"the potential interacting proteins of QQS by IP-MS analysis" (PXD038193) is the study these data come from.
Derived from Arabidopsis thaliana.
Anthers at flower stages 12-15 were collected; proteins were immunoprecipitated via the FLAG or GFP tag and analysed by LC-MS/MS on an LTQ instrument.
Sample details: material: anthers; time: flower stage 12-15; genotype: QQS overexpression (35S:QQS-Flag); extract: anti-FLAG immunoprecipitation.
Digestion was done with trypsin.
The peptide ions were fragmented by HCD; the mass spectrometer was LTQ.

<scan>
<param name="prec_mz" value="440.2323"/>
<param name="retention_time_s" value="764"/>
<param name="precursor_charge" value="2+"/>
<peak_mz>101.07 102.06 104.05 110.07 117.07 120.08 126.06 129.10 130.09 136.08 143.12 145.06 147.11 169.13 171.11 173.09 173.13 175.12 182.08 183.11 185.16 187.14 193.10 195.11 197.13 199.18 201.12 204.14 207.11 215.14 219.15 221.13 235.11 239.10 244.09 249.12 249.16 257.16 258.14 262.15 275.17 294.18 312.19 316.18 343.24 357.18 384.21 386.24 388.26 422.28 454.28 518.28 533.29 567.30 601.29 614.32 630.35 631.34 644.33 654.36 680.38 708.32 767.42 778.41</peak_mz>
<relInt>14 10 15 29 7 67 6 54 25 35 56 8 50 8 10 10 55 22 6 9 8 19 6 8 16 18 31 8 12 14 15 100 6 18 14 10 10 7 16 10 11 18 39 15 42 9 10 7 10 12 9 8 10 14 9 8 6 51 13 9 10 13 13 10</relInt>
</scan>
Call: TFNELQK
Match probability: 0.98
Modified residues: none | Theoretical neutral mass: 878.4498 Da | Mass error: +0.3 ppm | Explained intensity: 39% | Backbone bonds with an ion: 5 of 6 | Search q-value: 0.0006 | Neutral mass: 878.450 Da | Stretches of unproven order: N3-E4
Annotated peaks: [(147.11, "y1"), (275.17, "y2"), (388.26, "y3"), (631.34, "y5"), (316.18, "y5++"), (778.41, "y6"), (249.12, "b2"), (129.10, "y1-H2O"), (130.09, "y1-NH3"), (257.16, "y2-H2O"), (258.14, "y2-NH3"), (614.32, "y5-NH3"), (221.13, "a2"), (357.18, "internal NEL"), (101.07, "Imm-Q"), (102.06, "Imm-E"), (120.08, "Imm-F")]